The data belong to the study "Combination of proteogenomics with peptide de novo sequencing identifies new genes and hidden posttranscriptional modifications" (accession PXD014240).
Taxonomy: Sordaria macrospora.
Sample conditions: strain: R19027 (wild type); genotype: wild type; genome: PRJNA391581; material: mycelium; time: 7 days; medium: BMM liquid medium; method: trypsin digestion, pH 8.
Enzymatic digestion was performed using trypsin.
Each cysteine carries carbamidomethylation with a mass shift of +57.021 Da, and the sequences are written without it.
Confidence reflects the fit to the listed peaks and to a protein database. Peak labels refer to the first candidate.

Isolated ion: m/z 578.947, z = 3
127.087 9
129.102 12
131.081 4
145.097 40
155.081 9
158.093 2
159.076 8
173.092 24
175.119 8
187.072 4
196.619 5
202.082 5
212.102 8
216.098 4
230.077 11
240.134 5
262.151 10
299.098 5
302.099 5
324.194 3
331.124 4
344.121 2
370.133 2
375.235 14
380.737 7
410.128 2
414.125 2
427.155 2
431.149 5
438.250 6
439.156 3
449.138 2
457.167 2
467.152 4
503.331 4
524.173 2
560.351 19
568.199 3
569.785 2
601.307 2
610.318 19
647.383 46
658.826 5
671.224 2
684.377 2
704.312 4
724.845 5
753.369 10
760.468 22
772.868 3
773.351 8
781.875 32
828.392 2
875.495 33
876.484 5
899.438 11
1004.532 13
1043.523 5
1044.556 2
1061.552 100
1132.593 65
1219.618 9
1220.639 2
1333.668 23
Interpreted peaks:
int TG-CO: 131.081
a2+: 145.097
b2-H2O+: 155.081
y1-NH3+: 158.093
int TG: 159.076
b2+: 173.092
y1+: 175.119
int GE: 187.072
int NS: 202.082
b3-H2O+: 212.102
int TGG: 216.098
int DN: 230.077
y2+: 262.151
int GED: 302.099
y6++: 324.194
int TGGD: 331.124
int GGDN: 344.121
y3+: 375.235
y7++: 380.737
y8++: 438.250
y4+: 503.331
y5+: 560.351
y12-H2O++: 601.307
y12++: 610.318
y6+: 647.383
y13-NH3++: 658.826
y14++: 724.845
y15++: 753.369
y7+: 760.468
y16-H2O++: 772.868
y16++: 781.875
y8+: 875.495
y9+: 1004.532
y10+: 1061.552
y11+: 1132.593
y12+: 1219.618
y13+: 1333.668
Assignment: ATGGDNSAGEDLSGKLSR
How sure: near certain
Mods: none | Theoretical neutral mass: 1733.8180 Da | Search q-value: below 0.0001 | Protein: Coatomer subunit beta (SMACR_07343, A0A8S8ZH61) | Observed mass: 1733.819 Da